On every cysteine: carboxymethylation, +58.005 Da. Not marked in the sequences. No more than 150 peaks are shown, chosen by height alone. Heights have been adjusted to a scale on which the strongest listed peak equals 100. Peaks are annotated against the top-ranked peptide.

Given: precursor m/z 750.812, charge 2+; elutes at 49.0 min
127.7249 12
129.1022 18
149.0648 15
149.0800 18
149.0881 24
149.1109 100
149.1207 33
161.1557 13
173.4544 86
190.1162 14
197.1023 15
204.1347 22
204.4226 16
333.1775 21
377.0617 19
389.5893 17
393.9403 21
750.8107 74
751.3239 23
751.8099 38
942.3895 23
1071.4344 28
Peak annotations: 204.1347: y2+ +GK, 333.1775: y3+ +E, 942.3895: y8+, 1071.4344: y9+ +E, 129.1022: y1-H2O+, 750.8107: precursor++
Possible peptides:
#1 ADDKETCFAEEGK, 90%
Explained intensity: 29%; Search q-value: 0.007; From protein: Albumin (ALB, P02768); Species: Homo sapiens; Precursor neutral mass: 1499.609 Da

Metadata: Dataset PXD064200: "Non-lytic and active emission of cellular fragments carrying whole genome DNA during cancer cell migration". Sample species: Mus musculus. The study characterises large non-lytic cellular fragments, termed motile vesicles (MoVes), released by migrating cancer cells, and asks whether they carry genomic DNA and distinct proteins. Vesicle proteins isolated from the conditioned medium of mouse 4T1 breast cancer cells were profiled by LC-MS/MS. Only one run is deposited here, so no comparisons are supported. The protease here was trypsin. Spectra from Orbitrap Fusion.